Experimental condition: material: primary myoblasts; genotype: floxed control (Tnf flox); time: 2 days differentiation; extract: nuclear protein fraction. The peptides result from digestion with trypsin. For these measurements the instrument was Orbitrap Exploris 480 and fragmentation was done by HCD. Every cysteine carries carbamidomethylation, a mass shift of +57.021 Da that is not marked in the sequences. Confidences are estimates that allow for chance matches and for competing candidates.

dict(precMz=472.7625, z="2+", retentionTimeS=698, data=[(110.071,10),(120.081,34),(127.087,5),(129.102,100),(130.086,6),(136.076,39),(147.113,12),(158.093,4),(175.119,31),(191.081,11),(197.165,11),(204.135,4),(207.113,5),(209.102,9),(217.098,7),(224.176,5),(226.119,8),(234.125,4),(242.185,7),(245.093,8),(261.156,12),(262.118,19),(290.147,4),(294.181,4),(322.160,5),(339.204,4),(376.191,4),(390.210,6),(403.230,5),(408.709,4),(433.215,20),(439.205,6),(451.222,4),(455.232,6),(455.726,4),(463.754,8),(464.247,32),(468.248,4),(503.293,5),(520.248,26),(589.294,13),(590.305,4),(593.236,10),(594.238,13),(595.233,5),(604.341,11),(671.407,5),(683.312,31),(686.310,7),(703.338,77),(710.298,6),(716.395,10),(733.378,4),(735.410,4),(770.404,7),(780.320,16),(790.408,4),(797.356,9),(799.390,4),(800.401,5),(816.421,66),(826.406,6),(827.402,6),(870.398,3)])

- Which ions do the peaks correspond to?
  703.338 = y6, 816.421 = y7, 464.247 = parent-NH3^2, 175.119 = y1, 589.294 = y5, 463.754 = parent-H2O^2, 686.310 = y6-NH3, 770.404 = b7, 242.185 = b2, 403.230 = y3, 224.176 = b2-H2O, 290.147 = y2, 799.390 = y7-NH3, 339.204 = b3-NH3, 158.093 = y1-NH3, 408.709 = y7^2

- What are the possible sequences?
  KLNDALDR
Assignment confidence: 0.99
Further peaks fit a co-eluting peptide: FNYSGSGGR/2 at m/z 472.72, with 262.118 = b2, 376.191 = y4, 433.215 = y5, 520.248 = y6, 683.312 = y7, 797.356 = y8